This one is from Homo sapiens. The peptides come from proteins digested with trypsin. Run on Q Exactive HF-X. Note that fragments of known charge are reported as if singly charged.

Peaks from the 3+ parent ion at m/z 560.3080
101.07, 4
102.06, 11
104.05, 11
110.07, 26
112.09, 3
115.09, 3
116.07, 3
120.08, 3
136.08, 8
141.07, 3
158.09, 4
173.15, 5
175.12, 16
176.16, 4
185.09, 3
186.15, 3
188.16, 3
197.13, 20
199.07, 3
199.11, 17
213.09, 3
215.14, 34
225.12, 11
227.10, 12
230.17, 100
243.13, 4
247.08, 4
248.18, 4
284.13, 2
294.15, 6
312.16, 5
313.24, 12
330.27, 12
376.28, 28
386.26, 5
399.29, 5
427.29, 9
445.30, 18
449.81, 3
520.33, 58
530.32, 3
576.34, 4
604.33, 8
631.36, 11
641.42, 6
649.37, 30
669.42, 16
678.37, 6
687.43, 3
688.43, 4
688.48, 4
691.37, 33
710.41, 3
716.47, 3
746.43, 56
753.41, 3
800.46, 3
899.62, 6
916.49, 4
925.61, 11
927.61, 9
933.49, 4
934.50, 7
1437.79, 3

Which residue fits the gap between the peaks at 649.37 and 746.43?
The distance between the peaks is 97.06, which fits the residue mass of proline (P), 97.05.

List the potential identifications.
ELSK(+229.16)MDPEGSK(+229.16), probability 99%

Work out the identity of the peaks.
102.06 → a1
104.05 → imm. M
185.09 → int DP-CO
199.11 → int PE-CO
213.09 → int DP
215.14 → a2
225.12 → b2-H2O
227.10 → int PE
230.17 → cleaved tag
243.13 → b2
247.08 → int MD
284.13 → int PEG
312.16 → b3-H2O
376.28 → y1
445.30 → y2-H2O
520.33 → y3
576.34 → int SK(+229.16)M
604.33 → int K(+229.16)MD
631.36 → y4-H2O
649.37 → y4
669.42 → b4-H2O
687.43 → b4
691.37 → int SK(+229.16)MD
746.43 → y5
800.46 → b5-H2O
933.49 → b6